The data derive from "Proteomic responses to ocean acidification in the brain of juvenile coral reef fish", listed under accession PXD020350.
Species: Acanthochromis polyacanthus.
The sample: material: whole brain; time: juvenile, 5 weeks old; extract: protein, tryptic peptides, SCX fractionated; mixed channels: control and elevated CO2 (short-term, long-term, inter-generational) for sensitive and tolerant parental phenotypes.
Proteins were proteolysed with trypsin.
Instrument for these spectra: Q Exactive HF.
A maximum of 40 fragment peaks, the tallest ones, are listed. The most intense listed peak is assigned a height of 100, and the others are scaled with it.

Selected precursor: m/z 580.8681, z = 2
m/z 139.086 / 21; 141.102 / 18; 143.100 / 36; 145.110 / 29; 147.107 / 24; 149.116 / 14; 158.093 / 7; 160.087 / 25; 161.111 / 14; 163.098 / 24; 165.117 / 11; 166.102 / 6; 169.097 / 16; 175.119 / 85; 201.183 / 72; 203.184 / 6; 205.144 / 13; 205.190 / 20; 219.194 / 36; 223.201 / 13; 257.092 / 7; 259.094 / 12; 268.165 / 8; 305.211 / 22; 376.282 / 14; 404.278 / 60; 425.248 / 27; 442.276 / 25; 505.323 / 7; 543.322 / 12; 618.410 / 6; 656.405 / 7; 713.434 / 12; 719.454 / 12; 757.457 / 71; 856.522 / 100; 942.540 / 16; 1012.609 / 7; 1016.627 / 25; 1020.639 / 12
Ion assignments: 175.119 -> y_1 +R; 442.276 -> y_4 +PAV; 543.322 -> y_5 +T; 656.405 -> y_6 +L; 757.457 -> y_7 +T; 404.278 -> b_1 +[iTRAQ8plex]-V; 505.323 -> b_2 +T; 618.410 -> b_3 +L; 719.454 -> b_4 +T; 158.093 -> y_1-NH3; 425.248 -> y_4-NH3; 376.282 -> a_1; 268.165 -> PAV internal; 305.211 -> cleaved tag
Peptide call: [iTRAQ8plex]-VTLTPAVR
Est. probability: 99%
Also possible: none close
Modifications: an iTRAQ 8-plex tag on the N-terminus | Monoisotopic mass: 1159.7232 Da | Share of listed intensity explained: 38% | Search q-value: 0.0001 | Observed mass: 1159.722 Da | Order not shown by the fragments: P5-V7